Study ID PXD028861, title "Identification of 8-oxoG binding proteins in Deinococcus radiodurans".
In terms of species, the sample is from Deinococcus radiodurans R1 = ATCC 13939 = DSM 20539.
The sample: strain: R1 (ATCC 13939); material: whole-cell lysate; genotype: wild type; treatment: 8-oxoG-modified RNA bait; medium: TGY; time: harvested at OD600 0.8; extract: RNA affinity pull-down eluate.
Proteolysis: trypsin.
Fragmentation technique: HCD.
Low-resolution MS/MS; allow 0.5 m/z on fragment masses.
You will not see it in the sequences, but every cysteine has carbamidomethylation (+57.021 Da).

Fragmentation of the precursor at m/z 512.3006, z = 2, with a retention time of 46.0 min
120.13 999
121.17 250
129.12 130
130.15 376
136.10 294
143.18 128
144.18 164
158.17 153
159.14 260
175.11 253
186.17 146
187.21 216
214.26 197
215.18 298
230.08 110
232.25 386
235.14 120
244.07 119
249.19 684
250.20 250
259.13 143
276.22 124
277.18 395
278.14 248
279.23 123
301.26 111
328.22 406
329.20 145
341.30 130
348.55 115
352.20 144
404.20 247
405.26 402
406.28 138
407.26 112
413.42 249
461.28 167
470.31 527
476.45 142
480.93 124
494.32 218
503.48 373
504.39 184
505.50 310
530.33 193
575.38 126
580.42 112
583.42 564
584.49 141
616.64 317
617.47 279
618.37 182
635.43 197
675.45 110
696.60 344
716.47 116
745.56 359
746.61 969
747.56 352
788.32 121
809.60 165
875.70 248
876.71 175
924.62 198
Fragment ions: 175.11 is y1, 470.31 is y4, 583.42 is y5, 696.60 is y6, 809.60 is y7, 405.26 is y7^2, 924.62 is y8, 215.18 is b2, 328.22 is b3, 158.17 is y1-NH3, 187.21 is a2, 503.48 is p-H2O^2, 584.49 is y5 isotope
Peptide call: VDILIGTHR, near certain
Modified residues: none
Elemental formula: C45H78N14O13
Calculated mass: 1022.5873 Da
Precursor mass error: -0.6 ppm
Intensity explained: 25%
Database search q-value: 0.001